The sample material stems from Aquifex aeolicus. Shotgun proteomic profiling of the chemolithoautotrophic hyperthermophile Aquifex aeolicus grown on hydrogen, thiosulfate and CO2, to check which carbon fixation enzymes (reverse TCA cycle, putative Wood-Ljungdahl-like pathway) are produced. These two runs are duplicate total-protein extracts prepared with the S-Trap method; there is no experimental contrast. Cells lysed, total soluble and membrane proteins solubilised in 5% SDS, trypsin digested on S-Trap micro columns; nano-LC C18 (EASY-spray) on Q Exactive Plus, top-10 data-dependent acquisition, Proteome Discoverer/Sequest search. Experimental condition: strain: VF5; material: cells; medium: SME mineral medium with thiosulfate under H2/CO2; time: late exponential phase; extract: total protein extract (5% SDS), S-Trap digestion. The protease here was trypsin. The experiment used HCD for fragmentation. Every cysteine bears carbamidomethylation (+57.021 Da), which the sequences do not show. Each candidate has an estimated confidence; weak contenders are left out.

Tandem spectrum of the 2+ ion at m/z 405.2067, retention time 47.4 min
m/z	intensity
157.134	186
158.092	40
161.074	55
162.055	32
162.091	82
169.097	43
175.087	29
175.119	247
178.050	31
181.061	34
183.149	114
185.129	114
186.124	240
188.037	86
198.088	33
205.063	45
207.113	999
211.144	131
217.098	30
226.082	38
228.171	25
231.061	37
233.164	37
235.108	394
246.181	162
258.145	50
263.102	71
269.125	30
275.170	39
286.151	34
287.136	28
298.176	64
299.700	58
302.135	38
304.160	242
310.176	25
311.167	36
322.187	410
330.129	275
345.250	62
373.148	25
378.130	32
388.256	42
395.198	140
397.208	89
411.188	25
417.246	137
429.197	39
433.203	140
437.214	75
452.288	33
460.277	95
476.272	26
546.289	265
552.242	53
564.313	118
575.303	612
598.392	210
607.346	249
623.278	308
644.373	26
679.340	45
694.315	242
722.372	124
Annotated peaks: 246.181 = y2+; 345.250 = y3+; 460.277 = y4+; 575.303 = y5+; 722.372 = y6+; 235.108 = b2+; 228.171 = y2-H2O+; 217.098 = b2-H2O+; 207.113 = a2+; 330.129 = internal DDV; 378.130 = internal FDD; 429.197 = internal DDVV
Rank 1: SFDDVVK
Match probability: 0.99
Modifications: none; Precursor error: +2.7 ppm; Matched intensity: 36%; Protein match: DUF302 domain-containing protein (aq_1802, O67670); Observed mass: 808.399 Da
Another precursor seems to contribute: LAADDFR (2+), giving 175.119 = y1+; 185.129 = b2+; 322.187 = y2+; 437.214 = y3+; 552.242 = y4+; 623.278 = y5+; 694.315 = y6+